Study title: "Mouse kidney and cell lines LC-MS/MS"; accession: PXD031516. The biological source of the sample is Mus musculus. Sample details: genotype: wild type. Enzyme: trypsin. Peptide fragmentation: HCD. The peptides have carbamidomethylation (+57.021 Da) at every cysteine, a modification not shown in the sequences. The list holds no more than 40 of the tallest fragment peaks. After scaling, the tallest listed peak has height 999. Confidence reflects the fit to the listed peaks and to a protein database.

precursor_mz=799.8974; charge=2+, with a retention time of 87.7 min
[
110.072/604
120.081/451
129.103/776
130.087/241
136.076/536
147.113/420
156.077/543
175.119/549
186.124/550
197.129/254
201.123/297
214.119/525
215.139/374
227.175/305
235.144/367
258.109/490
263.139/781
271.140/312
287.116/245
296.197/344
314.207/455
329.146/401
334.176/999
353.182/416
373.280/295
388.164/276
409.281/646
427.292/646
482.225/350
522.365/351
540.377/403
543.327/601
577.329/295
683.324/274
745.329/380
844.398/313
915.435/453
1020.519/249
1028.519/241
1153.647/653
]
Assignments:
156.077: y1 +H
287.116: y2 +M
388.164: y3 +T
745.329: y7
844.398: y8 +V
915.435: y9 +A
1028.519: y10 +I
353.182: b3-H2O
482.225: b4-H2O
215.139: a2
329.146: internal-QEA
110.072: H immonium
Suggested sequence: EIQEAIAVANATTMH 99%
Matched intensity: 26%
Cleavages seen: 7 of 14
Protein: Transcriptional regulator QRICH1 (Qrich1, Q3UA37)
Position in protein: 763-777
Neutral mass: 1597.780 Da